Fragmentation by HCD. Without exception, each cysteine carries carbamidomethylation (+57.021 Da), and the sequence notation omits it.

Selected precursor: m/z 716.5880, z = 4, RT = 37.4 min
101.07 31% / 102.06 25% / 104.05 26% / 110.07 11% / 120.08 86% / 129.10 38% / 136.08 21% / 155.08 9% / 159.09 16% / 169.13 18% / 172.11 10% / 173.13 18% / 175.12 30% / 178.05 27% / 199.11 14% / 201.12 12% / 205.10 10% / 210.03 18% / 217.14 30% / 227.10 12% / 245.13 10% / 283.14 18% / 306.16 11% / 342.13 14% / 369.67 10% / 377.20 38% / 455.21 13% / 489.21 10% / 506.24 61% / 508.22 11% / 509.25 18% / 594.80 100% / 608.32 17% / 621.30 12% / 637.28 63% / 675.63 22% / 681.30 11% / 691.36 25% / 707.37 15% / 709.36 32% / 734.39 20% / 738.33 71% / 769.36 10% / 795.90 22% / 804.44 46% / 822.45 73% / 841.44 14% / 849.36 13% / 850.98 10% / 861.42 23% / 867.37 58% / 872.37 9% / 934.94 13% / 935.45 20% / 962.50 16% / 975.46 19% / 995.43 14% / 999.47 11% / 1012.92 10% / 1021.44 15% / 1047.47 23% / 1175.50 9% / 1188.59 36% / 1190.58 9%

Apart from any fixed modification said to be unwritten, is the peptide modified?
None.

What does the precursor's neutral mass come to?
With 1.00728 as the proton mass, (m/z − 1.00728) × 4 = 2862.323 Da.

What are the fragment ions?
175.12 [y1], 306.16 [y2], 377.20 [y3], 506.24 [y4], 637.28 [y5], 738.33 [y6], 369.67 [y6^2+], 867.37 [y7], 995.43 [y8], 1021.44 [y17^2+], 681.30 [y17^3+], 201.12 [b2], 509.25 [b5], 709.36 [b7], 822.45 [b8], 795.90 [b15^2+], 861.42 [b16^2+], 489.21 [y4-NH3], 849.36 [y7-H2O], 691.36 [b7-H2O], 804.44 [b8-H2O], 173.13 [a2], 155.08 [internal-PG], 283.14 [internal-PGQ], 101.07 [imm Q], 102.06 [imm E], 104.05 [imm M], 110.07 [imm H], 120.08 [imm F]

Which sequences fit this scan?
LSNGHVTIPGQQDKDMFQETMEAMR
How sure: 99%